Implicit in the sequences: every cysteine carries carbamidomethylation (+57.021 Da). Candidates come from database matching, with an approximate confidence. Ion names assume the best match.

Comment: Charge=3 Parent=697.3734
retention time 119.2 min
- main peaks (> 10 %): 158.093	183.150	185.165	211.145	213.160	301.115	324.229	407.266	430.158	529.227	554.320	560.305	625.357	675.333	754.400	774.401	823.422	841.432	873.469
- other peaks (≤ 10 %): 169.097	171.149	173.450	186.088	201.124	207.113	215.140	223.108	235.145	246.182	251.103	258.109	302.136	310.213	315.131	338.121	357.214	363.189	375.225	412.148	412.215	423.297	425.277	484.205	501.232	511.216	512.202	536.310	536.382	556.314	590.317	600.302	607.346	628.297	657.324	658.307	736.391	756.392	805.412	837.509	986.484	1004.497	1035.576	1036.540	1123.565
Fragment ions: 246.182 y2; 375.225 y3; 560.305 y5; 675.333 y6; 774.401 y7; 213.160 b2; 310.213 b3; 423.297 b4; 536.382 b5; 837.509 b8; 357.214 y3-H2O; 657.324 y6-H2O; 658.307 y6-NH3; 756.392 y7-H2O; 1035.576 b10-NH3; 185.165 a2; 158.093 internal-GQ-CO; 183.150 internal-LP-CO; 186.088 internal-GQ; 201.124 internal-TV; 211.145 internal-LP; 215.140 internal-LT; 223.108 internal-SY-CO; 251.103 internal-SY; 258.109 internal-QE; 301.115 internal-N(+0.98)GQ; 302.136 internal-TEA; 315.131 internal-GQE; 324.229 internal-LPL; 425.277 internal-PLLT; 430.158 internal-N(+0.98)GQE; 554.320 internal-PLLTE; 625.357 internal-PLLTEA
Best hit: VLPLLTEAQSYTVN(+0.98)GQEVK, 0.99
Molecular formula: C93H152N22O32
Calculated mass: 2089.0943 Da
Intensity explained: 68%
Bond coverage: 10 of 18
Protein match: Uncharacterized protein (DNF10_00705, A0A323TZS4)
Species: Fusobacterium nucleatum
Neutral mass: 2089.098 Da

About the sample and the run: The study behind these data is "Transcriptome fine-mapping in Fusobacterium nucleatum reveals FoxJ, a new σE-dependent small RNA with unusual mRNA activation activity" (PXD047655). Derived from Fusobacterium nucleatum subsp. nucleatum ATCC 23726. Sample conditions: strain: ATCC 23726; material: cells; genome: NZ_CP028109.1. Digestion of the proteins employed trypsin. The instrument in this experiment was Orbitrap Fusion; ions were fragmented by HCD.